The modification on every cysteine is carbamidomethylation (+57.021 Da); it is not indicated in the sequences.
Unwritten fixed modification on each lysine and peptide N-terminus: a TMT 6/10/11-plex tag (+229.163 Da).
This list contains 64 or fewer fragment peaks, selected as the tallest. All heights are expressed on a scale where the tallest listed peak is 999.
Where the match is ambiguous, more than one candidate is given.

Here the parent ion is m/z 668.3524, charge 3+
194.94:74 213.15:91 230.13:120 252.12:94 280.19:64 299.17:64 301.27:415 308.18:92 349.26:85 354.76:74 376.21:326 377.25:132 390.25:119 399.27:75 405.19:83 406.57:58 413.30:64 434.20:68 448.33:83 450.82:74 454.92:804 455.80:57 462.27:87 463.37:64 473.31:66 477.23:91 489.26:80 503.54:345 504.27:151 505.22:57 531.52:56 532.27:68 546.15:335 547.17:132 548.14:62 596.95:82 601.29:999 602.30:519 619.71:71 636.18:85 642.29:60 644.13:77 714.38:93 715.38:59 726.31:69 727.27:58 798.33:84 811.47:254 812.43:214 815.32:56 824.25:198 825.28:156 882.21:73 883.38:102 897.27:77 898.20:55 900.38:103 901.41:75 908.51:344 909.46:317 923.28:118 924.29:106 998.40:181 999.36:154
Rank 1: CSS[Phospho]PTVGPPPLPQK
Assignment confidence: 0.85
Runners-up: CSSPT[Phospho]VGPPPLPQK, 0.10; CS[Phospho]SPTVGPPPLPQK, 0.05
The fragments leave the site open.
PTMs: phosphorylation on S3
Error: -0.5 ppm
Intensity explained: 63%
Taxon: Homo sapiens
Observed mass: 2002.035 Da
Stretches of unproven order: P4-G7
Peak annotations, assuming the first: {"y3": 601.29, "y6^2+": 454.92, "y3 M+1": 602.30, "y3^2+": 301.27, "y7^2+": 503.54, "y6": 908.51, "b3-H3PO4": 546.15, "y1": 376.21, "y5": 811.47, "b5-H2O": 824.25, "b7": 998.40, "y2": 504.27, "b3-H3PO4 M+1": 547.17, "b1": 390.25, "b6-H2O": 923.28, "b7-H3PO4": 900.38, "y4": 714.38, "b2": 477.23, "y13-H2O^2+": 798.33, "b9^2+": 596.95, "b3": 644.13, "b7-H3PO4 M+1": 901.41, "b7-H3PO4^2+": 450.82, "y2 M+1": 505.22}

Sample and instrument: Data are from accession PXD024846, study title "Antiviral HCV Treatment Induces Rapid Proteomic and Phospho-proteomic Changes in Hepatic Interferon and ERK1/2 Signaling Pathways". Derived from Homo sapiens. Conditions of this sample: material: liver biopsy; clinical group: chronic hepatitis C virus infection; treatment: before and after direct-acting antiviral therapy mixed in TMT plex. Instrument | Orbitrap Fusion. MS2 resolution: low (0.5 m/z tolerance).